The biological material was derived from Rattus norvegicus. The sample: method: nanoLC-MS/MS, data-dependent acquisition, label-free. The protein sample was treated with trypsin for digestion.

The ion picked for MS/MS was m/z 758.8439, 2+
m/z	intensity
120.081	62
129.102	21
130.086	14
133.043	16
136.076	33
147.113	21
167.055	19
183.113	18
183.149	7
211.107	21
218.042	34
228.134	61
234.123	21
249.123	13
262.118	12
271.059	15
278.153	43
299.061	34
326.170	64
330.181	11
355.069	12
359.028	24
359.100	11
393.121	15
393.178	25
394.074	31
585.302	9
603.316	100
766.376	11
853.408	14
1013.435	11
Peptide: INFEC[Carbamidomethyl]SYPLDMK 99%
Mods: carbamidomethylation on C5
Calculated mass: 1515.6738 Da
Matched intensity: 70%
Bond coverage: 8 of 11
From protein: Uromodulin (Umod, P27590)
Protein positions: 424-435
Measured neutral mass: 1515.673 Da
Order not fixed by the main ion series: I1-N2, F3-E4, P8-L9
Identified fragments: y5 at 603.316; int(PLD) at 326.170; immonium F at 120.081; b2 at 228.134; y2 at 278.153; immonium Y at 136.076; y3 at 393.178; y1-H2O at 129.102; int(NF-CO) at 234.123; b2-NH3 at 211.107; y1 at 147.113; immonium C(cam) at 133.043; y7 at 853.408; y1-NH3 at 130.086; int(NF) at 262.118; y8 at 1013.435; y6 at 766.376; y5-H2O at 585.302